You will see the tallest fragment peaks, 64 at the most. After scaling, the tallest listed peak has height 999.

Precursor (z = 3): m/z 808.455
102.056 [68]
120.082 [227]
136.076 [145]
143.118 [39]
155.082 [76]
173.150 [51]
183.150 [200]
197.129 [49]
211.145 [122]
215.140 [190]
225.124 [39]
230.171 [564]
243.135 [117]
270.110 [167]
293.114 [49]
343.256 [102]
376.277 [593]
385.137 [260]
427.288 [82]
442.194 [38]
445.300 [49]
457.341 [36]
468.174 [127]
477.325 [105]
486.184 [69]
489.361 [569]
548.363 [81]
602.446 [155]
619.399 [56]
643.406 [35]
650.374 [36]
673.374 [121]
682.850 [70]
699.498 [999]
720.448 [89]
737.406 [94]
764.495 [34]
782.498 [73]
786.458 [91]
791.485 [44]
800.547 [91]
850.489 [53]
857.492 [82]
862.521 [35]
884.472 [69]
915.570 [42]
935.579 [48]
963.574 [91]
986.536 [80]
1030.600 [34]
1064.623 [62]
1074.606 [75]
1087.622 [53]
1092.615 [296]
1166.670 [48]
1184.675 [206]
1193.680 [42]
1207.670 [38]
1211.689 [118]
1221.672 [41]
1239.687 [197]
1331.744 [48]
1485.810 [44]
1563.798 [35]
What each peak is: y1 = 376.277 | y2 = 489.361 | y3 = 602.446 | y4 = 699.498 | y5 = 800.547 | y6 = 915.570 | y7 = 1030.600 | y8 = 1087.622 | y9 = 1184.675 | y10 = 1331.744 | b2 = 243.135 | b6 = 963.574 | b7 = 1092.615 | b8 = 1239.687 | y9-18 = 1166.670 | b2-18 = 225.124 | b5-18 = 782.498 | b7-18 = 1074.606 | b8-18 = 1221.672 | a1 = 102.056 | a2 = 215.140 | a6 = 935.579 | a7 = 1064.623 | a8 = 1211.689 | int(PG) = 155.082 | int(PI-28) = 183.150 | int(PI) = 211.145 | int(PGD) = 270.110 | int(YE) = 293.114 | int(PGDD) = 385.137 | int(SK[TMT6plex]-18) = 427.288 | int(SK[TMT6plex]) = 445.300 | int(PGDDT) = 486.184 | int(K[TMT6plex]YE) = 650.374 | int(SK[TMT6plex]YE) = 737.406 | immonium F = 120.082 | immonium Y = 136.076 | tag ion = 230.171
Proposed peptide: ELLSK[TMT6plex]YEFPGDDTPIIK[TMT6plex]
Confidence: high
PTMs: a TMT 6/10/11-plex tag on K5 and a TMT 6/10/11-plex tag on K17; Formula: C107[13C]8H181N21[15N]2O33; Calculated monoisotopic mass: 2422.3401 Da; Cleavages seen: 12 of 16; From protein: Elongation factor Tu (tuf1, Q0K5Z9); Order not shown by the fragments: E1-L2, L3-Y6

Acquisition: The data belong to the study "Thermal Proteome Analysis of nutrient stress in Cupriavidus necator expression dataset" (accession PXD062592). The biological material was derived from Cupriavidus necator H16. Cells lysed in urea or heated over a 30–100 °C gradient then lysed; tryptic digestion, TMT-10plex labelling for thermal profiling; nano-LC C18, 300 min gradient; Q Exactive positive mode, top-12 DDA HCD; MaxQuant search. The digesting enzyme was trypsin. Tandem mass spectra were obtained on Q Exactive. The software merged each recognised isotope cluster into one peak at charge 1.